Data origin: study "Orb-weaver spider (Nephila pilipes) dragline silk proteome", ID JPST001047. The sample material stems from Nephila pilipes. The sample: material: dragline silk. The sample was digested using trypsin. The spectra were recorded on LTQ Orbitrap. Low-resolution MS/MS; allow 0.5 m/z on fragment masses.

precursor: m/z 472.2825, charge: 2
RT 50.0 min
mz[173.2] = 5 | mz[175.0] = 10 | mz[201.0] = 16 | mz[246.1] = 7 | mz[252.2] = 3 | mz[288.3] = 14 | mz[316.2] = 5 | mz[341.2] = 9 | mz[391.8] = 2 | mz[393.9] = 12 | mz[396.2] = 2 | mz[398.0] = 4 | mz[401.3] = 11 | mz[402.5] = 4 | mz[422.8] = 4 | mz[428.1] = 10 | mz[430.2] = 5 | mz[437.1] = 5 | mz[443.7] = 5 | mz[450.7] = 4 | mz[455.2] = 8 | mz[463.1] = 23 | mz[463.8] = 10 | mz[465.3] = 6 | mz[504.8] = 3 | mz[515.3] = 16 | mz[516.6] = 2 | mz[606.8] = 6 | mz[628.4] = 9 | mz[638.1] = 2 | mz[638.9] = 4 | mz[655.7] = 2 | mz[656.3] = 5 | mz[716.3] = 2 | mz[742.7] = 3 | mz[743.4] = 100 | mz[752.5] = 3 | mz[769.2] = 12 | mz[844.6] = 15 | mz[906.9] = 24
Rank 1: VTDLNLIR 99%
Formula: C41H74N12O13; Error: +0.7 ppm; Matched intensity: 63%; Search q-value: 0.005; Source protein: Chorion peroxidase (Pxt, A0A8X6NP66); Location: 128-135; Protein's organism: Nephila pilipes
Identified fragments:
mz[173.2] = 5 <a2> | mz[175.0] = 10 <y1> | mz[201.0] = 16 <b2> | mz[246.1] = 7 <?> | mz[252.2] = 3 <?> | mz[288.3] = 14 <y2> | mz[316.2] = 5 <b3> | mz[341.2] = 9 <?> | mz[391.8] = 2 <?> | mz[393.9] = 12 <?> | mz[396.2] = 2 <?> | mz[398.0] = 4 <?> | mz[401.3] = 11 <y3> | mz[402.5] = 4 <?> | mz[422.8] = 4 <y7^2+> | mz[428.1] = 10 <?> | mz[430.2] = 5 <?> | mz[437.1] = 5 <?> | mz[443.7] = 5 <?> | mz[450.7] = 4 <?> | mz[455.2] = 8 <?> | mz[463.1] = 23 <parent-18^2+> | mz[463.8] = 10 <?> | mz[465.3] = 6 <?> | mz[504.8] = 3 <?> | mz[515.3] = 16 <y4> | mz[516.6] = 2 <?> | mz[606.8] = 6 <?> | mz[628.4] = 9 <y5> | mz[638.1] = 2 <?> | mz[638.9] = 4 <?> | mz[655.7] = 2 <?> | mz[656.3] = 5 <b6> | mz[716.3] = 2 <?> | mz[742.7] = 3 <?> | mz[743.4] = 100 <y6> | mz[752.5] = 3 <b7-17> | mz[769.2] = 12 <b7> | mz[844.6] = 15 <y7> | mz[906.9] = 24 <?>